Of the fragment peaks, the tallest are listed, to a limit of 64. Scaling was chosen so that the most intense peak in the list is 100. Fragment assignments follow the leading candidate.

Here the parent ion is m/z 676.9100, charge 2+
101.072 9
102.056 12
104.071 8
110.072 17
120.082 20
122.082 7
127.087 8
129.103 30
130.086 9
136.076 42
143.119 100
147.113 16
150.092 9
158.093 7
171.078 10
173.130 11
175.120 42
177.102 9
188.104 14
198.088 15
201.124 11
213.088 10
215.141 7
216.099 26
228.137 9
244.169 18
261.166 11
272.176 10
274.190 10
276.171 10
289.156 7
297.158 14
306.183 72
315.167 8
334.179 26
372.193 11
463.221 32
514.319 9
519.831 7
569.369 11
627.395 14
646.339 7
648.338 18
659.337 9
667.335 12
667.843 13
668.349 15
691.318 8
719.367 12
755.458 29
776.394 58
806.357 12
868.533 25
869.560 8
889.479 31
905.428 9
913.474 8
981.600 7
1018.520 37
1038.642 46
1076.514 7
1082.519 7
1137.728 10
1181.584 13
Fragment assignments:
ion	m/z
y1 +K	147.11
y2 +P	244.17
y4 +NR	514.32
y5 +L	627.40
y6 +Q	755.46
y7 +I	868.53
y9 +GL	1038.64
y9^2	519.83
y10 +V	1137.73
y10^2	569.37
b2 +NT	216.10
b3 +V	315.17
b4 +G	372.19
y1-H2O	129.10
y1-NH3	130.09
b2-H2O	198.09
b3-H2O	297.16
a2	188.10
imm. Q	101.07
Sequence: NTVGLIQLNRPK (99%)
PTMs: none | Calculated monoisotopic mass: 1351.7936 Da | Matched intensity: 28% | Backbone bonds with an ion: 9 of 11 | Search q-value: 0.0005 | Taxon: Homo sapiens | Termini: one end was not made by the enzyme

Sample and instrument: The origin of the sample is Homo sapiens. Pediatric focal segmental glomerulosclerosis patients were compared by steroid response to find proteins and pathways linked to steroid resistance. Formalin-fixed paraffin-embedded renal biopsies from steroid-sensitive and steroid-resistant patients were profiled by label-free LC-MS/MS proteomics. The sample: material: kidney biopsy, formalin-fixed paraffin-embedded; clinical group: focal segmental glomerulosclerosis (children). Enzyme used for proteolysis: trypsin. How were the spectra acquired? On Q Exactive HF, using HCD.